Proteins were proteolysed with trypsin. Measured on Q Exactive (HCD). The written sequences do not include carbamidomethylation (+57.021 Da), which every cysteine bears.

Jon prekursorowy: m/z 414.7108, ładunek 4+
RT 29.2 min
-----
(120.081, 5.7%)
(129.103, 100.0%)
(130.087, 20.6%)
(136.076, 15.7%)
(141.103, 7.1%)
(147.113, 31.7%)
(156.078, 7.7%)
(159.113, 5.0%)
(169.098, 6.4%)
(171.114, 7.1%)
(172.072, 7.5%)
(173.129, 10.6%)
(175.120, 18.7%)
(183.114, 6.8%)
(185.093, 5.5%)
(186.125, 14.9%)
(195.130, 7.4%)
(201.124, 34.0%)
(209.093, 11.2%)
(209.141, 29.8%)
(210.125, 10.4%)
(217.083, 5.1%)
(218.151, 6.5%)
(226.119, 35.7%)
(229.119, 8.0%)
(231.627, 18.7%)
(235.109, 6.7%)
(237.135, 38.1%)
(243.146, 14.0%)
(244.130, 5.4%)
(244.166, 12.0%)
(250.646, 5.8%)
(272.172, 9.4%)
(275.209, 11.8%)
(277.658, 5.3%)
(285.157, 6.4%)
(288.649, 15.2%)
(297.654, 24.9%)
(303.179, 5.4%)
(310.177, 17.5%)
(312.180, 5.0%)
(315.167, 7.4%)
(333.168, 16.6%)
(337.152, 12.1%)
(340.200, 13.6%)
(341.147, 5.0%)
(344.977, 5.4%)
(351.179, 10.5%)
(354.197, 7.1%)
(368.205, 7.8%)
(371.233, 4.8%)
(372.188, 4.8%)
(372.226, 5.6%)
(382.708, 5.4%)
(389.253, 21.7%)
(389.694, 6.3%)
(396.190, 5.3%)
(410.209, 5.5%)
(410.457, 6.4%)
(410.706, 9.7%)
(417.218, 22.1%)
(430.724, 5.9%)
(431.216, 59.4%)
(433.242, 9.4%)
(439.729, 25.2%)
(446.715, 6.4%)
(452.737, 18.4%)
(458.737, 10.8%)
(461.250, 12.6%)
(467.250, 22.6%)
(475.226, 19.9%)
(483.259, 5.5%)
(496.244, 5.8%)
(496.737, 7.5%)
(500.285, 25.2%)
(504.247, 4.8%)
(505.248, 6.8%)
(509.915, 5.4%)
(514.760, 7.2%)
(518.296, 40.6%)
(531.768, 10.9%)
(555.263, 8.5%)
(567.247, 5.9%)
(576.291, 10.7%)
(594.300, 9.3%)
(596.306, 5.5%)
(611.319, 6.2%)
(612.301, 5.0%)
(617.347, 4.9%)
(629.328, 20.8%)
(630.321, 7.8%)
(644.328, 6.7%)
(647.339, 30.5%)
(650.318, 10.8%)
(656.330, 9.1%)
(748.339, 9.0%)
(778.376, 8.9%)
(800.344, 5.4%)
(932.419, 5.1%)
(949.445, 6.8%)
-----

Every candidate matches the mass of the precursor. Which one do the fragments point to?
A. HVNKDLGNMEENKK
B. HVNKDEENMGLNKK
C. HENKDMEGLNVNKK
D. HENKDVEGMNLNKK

A, HVNKDLGNMEENKK. Number of matched b and y ions: 20 for A, 10 for B, 4 for C and 5 for D.

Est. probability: 99%
Peak assignments: 147.11 = y1; 275.21 = y2; 389.25 = y3; 195.13 = y3^2; 518.30 = y4; 647.34 = y5; 778.38 = y6; 389.69 = y6^2; 446.72 = y7^2; 949.45 = y8; 475.23 = y8^2; 531.77 = y9^2; 237.14 = b2; 351.18 = b3; 594.30 = b5; 297.65 = b5^2; 354.20 = b6^2; 382.71 = b7^2; 439.73 = b8^2; 505.25 = b9^2; 129.10 = y1-H2O; 130.09 = y1-NH3; 372.23 = y3-NH3; 500.29 = y4-H2O; 250.65 = y4-H2O^2; 629.33 = y5-H2O; 315.17 = y5-H2O^2; 932.42 = y8-NH3; 644.33 = y11-H2O^2; 333.17 = b3-H2O; 231.63 = b4-NH3^2; 576.29 = b5-H2O; 288.65 = b5-H2O^2; 430.72 = b8-H2O^2; 431.22 = b8-NH3^2; 496.24 = b9-H2O^2; 496.74 = b9-NH3^2; 209.14 = a2; 410.21 = prec-H2O^4; 410.46 = prec-NH3^4; 171.11 = int(LG); 172.07 = int(GN); 201.12 = int(DL-CO); 229.12 = int(DL); 243.15 = int(NK); 244.13 = int(KD); 285.16 = int(LGN); 372.19 = int(ENK); 410.71 = prec-NH3^4+i